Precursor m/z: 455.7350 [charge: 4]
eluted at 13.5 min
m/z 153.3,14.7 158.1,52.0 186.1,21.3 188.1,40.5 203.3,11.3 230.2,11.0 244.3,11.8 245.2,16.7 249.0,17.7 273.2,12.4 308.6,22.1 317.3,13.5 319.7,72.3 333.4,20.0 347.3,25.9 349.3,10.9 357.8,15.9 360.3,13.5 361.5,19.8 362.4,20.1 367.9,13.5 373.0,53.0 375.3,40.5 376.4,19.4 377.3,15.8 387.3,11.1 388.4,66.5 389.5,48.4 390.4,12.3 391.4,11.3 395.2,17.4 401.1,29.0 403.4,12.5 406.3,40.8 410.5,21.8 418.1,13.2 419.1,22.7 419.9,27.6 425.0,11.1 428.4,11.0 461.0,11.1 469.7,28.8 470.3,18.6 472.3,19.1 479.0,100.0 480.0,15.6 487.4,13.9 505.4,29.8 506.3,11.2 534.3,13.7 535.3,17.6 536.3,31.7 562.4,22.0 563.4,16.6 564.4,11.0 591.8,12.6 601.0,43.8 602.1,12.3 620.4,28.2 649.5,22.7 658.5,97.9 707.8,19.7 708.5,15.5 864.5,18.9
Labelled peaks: 319.7 -> y7³⁺, 373.0 -> y5²⁺, 406.3 -> b1, 479.0 -> y7²⁺, 487.4 -> b2-H2O, 505.4 -> b2, 506.3 -> b2+i, 536.3 -> y8²⁺, 601.0 -> y9²⁺, 620.4 -> b3, 658.5 -> y10²⁺, 864.5 -> b5
Candidate: (itraq8)-TVDEDPDERRQR
How sure: confident
PTMs: an iTRAQ 8-plex tag on the N-terminus; Formula: C66[13C]7H122N25[15N]O28; Calculated mass: 1818.9127 Da; Matched intensity: 34%; Bond coverage: 6 of 11; Measured neutral mass: 1818.911 Da

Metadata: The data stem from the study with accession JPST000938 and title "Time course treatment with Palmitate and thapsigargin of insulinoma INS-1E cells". The analysed material came from Rattus rattus. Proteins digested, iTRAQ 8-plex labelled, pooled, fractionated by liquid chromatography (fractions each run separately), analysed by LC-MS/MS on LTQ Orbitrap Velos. Sample conditions: material: INS-1E insulinoma cells; strain: INS-1E. Proteins were proteolysed with trypsin. Acquired on LTQ Orbitrap Velos with CID. The fragment scans are low resolution (about ±0.5 m/z).